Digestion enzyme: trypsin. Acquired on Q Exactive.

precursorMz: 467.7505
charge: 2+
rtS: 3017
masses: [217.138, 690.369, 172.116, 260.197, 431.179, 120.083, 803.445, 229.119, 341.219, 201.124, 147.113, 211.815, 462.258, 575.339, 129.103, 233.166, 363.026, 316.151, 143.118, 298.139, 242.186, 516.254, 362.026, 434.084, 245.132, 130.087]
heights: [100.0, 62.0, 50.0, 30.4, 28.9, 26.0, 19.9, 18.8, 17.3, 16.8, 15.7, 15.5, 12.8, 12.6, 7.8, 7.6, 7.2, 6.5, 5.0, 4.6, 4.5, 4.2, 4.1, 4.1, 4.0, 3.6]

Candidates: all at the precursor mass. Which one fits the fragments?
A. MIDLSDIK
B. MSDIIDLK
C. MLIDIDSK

A, sequence MIDLSDIK.

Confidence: confident, 99%
Marked peaks: 129.103 y1-H2O, 130.087 y1-NH3, 147.113 y1, 201.124 internal LS, 217.138 a2, 229.119 internal ID, 242.186 y2-H2O, 245.132 b2, 260.197 y2, 298.139 internal DLS-H2O, 316.151 internal DLS, 431.179 internal DLSD, 462.258 y4, 575.339 y5, 690.369 y6, 803.445 y7